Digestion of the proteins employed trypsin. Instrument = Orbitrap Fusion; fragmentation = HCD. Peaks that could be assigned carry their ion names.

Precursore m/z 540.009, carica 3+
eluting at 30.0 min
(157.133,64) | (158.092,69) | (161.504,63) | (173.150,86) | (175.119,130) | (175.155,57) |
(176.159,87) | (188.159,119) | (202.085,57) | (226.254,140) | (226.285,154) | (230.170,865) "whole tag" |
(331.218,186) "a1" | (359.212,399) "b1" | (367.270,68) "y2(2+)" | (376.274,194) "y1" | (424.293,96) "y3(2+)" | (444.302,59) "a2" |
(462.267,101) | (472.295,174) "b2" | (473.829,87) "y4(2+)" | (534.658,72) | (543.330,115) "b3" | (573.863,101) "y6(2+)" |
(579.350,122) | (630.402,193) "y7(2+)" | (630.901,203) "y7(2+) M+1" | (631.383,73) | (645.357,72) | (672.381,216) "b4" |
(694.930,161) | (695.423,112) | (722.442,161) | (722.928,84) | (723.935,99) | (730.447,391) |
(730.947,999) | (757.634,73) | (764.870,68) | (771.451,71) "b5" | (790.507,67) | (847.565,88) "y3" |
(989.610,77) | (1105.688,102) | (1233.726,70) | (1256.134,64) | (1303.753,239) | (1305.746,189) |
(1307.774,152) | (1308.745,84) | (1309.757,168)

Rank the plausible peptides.
[TMT6plex]-EIAEVNK[TMT6plex]K[TMT6plex] (confidence 99%)